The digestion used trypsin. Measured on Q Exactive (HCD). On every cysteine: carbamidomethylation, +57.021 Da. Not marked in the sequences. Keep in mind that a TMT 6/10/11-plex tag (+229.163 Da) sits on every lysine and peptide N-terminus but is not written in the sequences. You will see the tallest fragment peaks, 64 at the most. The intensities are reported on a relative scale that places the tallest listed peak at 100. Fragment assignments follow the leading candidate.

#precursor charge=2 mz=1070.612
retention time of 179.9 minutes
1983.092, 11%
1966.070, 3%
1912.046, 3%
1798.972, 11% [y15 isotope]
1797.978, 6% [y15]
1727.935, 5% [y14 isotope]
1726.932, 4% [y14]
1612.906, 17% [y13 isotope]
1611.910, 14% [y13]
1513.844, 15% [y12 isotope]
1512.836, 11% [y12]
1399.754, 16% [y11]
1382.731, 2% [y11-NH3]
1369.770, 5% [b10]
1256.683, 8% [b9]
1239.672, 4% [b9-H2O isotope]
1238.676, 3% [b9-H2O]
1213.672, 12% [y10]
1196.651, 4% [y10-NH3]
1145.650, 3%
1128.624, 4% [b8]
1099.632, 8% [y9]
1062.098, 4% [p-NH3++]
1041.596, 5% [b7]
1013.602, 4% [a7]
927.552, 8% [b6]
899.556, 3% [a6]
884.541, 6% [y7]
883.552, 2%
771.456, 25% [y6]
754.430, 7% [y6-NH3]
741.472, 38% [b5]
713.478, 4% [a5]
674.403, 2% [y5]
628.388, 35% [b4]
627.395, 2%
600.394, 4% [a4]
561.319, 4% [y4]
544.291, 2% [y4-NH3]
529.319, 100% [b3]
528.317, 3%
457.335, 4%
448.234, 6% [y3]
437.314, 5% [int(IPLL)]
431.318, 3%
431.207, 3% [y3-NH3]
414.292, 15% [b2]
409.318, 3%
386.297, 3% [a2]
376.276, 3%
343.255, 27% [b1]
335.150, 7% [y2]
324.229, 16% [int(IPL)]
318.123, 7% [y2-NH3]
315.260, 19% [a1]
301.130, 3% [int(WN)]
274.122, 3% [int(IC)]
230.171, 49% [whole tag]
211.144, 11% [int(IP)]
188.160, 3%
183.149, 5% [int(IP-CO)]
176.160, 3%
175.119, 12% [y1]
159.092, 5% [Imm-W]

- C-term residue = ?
  Arginine, written R.

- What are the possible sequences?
  - LADVLWNSQIPLLICR (almost certain, 99%)